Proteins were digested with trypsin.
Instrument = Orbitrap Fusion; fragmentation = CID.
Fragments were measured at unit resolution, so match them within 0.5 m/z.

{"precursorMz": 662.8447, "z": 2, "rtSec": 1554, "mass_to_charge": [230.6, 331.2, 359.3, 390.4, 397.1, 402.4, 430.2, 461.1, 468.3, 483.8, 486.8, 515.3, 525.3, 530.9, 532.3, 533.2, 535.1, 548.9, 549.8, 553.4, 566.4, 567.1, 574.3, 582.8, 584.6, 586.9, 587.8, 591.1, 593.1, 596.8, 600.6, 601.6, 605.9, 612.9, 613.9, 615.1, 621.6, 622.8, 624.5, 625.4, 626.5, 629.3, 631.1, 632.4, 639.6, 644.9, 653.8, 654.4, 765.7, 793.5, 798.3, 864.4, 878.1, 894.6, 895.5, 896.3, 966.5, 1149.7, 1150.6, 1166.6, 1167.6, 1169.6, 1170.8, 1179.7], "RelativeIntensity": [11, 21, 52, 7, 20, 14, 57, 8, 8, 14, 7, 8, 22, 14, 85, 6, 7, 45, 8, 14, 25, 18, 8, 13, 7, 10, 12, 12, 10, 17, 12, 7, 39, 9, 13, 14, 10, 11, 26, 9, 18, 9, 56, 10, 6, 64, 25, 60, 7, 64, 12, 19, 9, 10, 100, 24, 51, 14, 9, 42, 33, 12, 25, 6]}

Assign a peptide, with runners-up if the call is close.
(tmt)-EAPHEAANTR
Posterior probability: 99%

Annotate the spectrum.
331.2 a1 or y6++, 359.3 b1, 390.4 y3, 402.4 a2, 430.2 b2, 461.1 y4, 483.8 y9++, 515.3 y5-NH3, 532.3 y5, 533.2 y5 13C, 653.8 precursor-H2O++, 793.5 b5, 798.3 y7, 864.4 b6, 895.5 y8, 896.3 y8 13C, 966.5 y9

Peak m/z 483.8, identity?
At m/z 483.8 the ion is y9++, which denotes the last 9 residues (APHEAANTR), charge 2+.

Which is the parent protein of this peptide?
Nodal modulator 3 (PAPYR_3891, A0ABQ8UQM5), residues 1113 to 1122.